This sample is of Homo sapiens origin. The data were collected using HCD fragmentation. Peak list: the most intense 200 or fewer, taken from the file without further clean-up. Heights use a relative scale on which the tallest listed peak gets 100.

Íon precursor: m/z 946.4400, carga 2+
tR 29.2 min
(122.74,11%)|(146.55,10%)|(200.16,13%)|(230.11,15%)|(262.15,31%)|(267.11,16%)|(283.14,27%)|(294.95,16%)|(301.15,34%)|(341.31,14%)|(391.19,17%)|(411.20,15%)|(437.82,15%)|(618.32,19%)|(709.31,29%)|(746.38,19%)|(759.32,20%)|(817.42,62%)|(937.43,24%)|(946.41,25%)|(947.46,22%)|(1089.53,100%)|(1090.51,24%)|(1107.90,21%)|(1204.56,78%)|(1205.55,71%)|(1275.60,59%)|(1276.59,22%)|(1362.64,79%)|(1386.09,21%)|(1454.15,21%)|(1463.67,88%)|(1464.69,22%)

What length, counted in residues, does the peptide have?
Its length is 19 residues.

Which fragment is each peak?
262.15 y2, 391.19 y3, 618.32 y5, 746.38 y6, 817.42 y7, 1089.53 y10, 1204.56 y11, 1275.60 y12, 1362.64 y13, 1463.67 y14, 230.11 b3, 301.15 b4, 283.14 b4-18, 411.20 b5-18, 937.43 p-18^2, 1205.55 y11 iso1, 1276.59 y12 iso1, 1464.69 y14 iso1

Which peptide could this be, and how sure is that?
GATAQTSADGSQAQNLESR (0.99)

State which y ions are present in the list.
y2, y3, y5, y6, y7, y10, y11, y12, y13 and y14.

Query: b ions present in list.
b3 and b4.

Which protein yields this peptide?
Melanoma-associated antigen D1 (MAGED1, Q9Y5V3), residues 223 to 241.

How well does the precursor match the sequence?
The calculated m/z is 946.4407, so the error is -0.7 ppm.